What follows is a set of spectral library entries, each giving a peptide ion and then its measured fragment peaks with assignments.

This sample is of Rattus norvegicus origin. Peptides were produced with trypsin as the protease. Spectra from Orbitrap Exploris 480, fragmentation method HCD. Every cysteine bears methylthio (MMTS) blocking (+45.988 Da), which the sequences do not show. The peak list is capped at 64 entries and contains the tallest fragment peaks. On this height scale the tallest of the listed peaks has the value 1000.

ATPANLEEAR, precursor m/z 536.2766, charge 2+
1. 110.06,27
2. 127.09,44
3. 129.10,17
4. 130.09,11
5. 131.12,51
6. 141.10,163 [internal-PA-CO]
7. 145.10,223 [a2]
8. 147.11,22
9. 169.10,204 [internal-PA]
10. 173.09,155 [b2]
11. 175.12,37 [y1]
12. 209.09,13
13. 225.12,29
14. 242.15,77 [a3]
15. 246.16,91 [y2]
16. 252.13,17 [b3-H2O]
17. 283.14,107 [internal-PAN]
18. 368.23,29
19. 371.19,15
20. 375.20,47 [y3]
21. 396.22,32 [internal-PANL]
22. 441.22,21 [y8-H2O 2+]
23. 441.72,94 [y8-NH3 2+]
24. 450.23,1000 [y8 2+]
25. 471.75,86
26. 486.23,12 [y4-H2O]
27. 500.76,39 [y9 2+]
28. 504.24,157 [y4]
29. 513.76,14
30. 525.27,19 [internal-PANLE]
31. 527.27,60 [parent-H2O 2+]
32. 617.32,128 [y5]
33. 632.36,43
34. 654.31,19 [internal-PANLEE]
35. 703.40,58
36. 714.34,24 [y6-NH3]
37. 731.37,429 [y6]
38. 762.37,12
39. 785.38,25 [y7-NH3]
40. 802.40,315 [y7]
41. 813.38,42
42. 814.42,37
43. 832.44,193
44. 882.43,19 [y8-NH3]
45. 899.46,508 [y8]
46. 943.47,48
47. 960.49,31
Est. probability: 99%

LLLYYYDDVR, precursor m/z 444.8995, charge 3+
1. 110.07,34
2. 119.05,26
3. 120.08,156
4. 129.10,54
5. 130.07,13
6. 130.09,23
7. 136.08,1000 [imm(Y)]
8. 143.12,12
9. 147.11,43
10. 157.13,82
11. 159.09,43
12. 169.13,43
13. 175.12,95 [y1]
14. 185.13,33
15. 187.11,24
16. 187.14,50
17. 197.13,37
18. 199.18,97 [a2]
19. 201.12,22
20. 204.13,13
21. 215.14,37
22. 227.18,194 [b2]
23. 229.12,16
24. 244.16,36
25. 246.18,13
26. 249.16,62 [internal-LY-CO]
27. 257.16,21 [y2-NH3]
28. 260.20,13
29. 272.17,15
30. 274.19,356 [y2]
31. 277.16,58 [internal-LY]
32. 295.24,13
33. 299.14,30 [internal-YY-CO]
34. 310.21,12
35. 317.22,17
36. 327.13,32 [internal-YY]
37. 340.26,108 [b3]
38. 345.22,53
39. 389.21,85 [y3]
40. 390.24,57 [internal-LLY]
41. 391.24,13
42. 395.20,17
43. 440.22,61 [internal-LYY]
44. 458.30,17
45. 475.33,29 [a4]
46. 486.23,21 [y4-H2O]
47. 503.32,33 [b4]
48. 504.24,209 [y4]
49. 504.33,13
50. 508.28,14
51. 529.30,20
52. 553.30,22 [internal-LLYY]
53. 559.35,14
54. 560.34,69
55. 604.33,24
56. 621.36,14
57. 645.33,16
58. 667.30,117 [y5]
59. 672.43,20
60. 673.43,81
61. 703.40,52
62. 774.48,28
63. 830.37,51 [y6]
64. 993.43,21 [y7]
Est. probability: 99%

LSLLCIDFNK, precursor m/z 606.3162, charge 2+
1. 110.07,43
2. 120.08,232 [imm(F)]
3. 129.10,199 [y1-H2O]
4. 130.07,43
5. 130.09,62 [y1-NH3]
6. 136.08,136
7. 147.11,110 [y1]
8. 155.12,45
9. 159.09,76
10. 171.11,32
11. 173.13,399 [a2]
12. 175.12,42
13. 183.11,94 [b2-H2O]
14. 183.15,28
15. 185.17,48
16. 187.14,24
17. 199.18,236 [internal-LL-CO]
18. 201.12,501 [b2]
19. 211.14,33
20. 213.16,29
21. 226.12,58
22. 227.18,138 [internal-LL]
23. 233.17,43
24. 235.09,58 [internal-LC-CO]
25. 243.15,26 [y2-H2O]
26. 244.13,64 [y2-NH3]
27. 251.18,27
28. 259.18,37
29. 261.16,219 [y2]
30. 263.09,83 [internal-LC]
31. 269.19,24
32. 296.20,652 [b3-H2O]
33. 314.21,232 [b3]
34. 372.23,26
35. 376.18,69
36. 378.11,151 [internal-CID]
37. 391.20,28 [y3-NH3]
38. 399.30,33 [a4]
39. 408.22,269 [y3]
40. 427.29,40 [b4]
41. 445.20,45
42. 463.21,63 [internal-SLLC]
43. 491.21,71
44. 497.19,27
45. 501.32,40
46. 506.23,31 [y4-NH3]
47. 523.25,287 [y4]
48. 525.19,57 [internal-CIDF]
49. 559.29,29
50. 636.33,239 [y5]
51. 638.27,42
52. 639.23,25
53. 652.41,25
54. 661.35,41
55. 706.37,28
56. 768.31,27 [y6-NH3]
57. 785.33,1000 [y6]
58. 787.33,32
59. 898.42,705 [y7]
60. 923.48,25
61. 951.61,24
62. 1011.50,308 [y8]
63. 1098.53,357 [y9]
64. 1108.52,29
Est. probability: 99%